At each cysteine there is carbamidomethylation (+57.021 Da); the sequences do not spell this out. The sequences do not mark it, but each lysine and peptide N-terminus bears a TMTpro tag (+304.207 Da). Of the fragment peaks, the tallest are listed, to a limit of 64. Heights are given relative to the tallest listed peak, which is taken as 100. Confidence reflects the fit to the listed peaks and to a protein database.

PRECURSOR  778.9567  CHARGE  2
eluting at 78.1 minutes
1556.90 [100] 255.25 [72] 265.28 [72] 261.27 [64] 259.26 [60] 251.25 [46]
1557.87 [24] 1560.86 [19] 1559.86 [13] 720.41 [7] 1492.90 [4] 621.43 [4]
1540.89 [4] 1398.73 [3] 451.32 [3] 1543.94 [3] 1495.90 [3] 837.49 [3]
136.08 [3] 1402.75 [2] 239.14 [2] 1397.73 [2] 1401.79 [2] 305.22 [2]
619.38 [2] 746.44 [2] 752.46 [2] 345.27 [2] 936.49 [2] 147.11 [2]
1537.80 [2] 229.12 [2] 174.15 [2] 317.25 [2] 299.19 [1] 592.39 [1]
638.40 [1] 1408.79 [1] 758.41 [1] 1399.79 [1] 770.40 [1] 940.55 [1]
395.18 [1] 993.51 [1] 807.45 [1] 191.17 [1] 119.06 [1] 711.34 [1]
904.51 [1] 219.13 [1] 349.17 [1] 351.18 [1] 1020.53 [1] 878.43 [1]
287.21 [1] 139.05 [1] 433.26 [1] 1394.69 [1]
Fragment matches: 451.32: y1 +K | 621.43: y3 +GI | 837.49: y5 +SE | 619.38: b3 +NSI | 720.41: b4 +T | 807.45: b5 +S | 936.49: b6 +E | 993.51: b7 +G | 1556.90: parent | 305.22: tag ion
Best hit: NSITSEGIK [fairly high]
Molecular formula: C55[13C]14H119N13[15N]4O22
Monoisotopic mass: 1555.9067 Da
Intensity explained: 22%
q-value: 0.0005
Order not shown by the fragments: N1-I3

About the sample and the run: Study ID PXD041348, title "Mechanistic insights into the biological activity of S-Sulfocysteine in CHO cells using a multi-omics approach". The sample derives from Cricetulus griseus. Conditions of this sample: run type: fraction series; strain: CHO-K1 GS; material: cells; extract: tryptic peptides, high pH reversed-phase fraction; fraction: fraction 3. Proteins were cut into peptides with trypsin. Acquired on timsTOF Pro.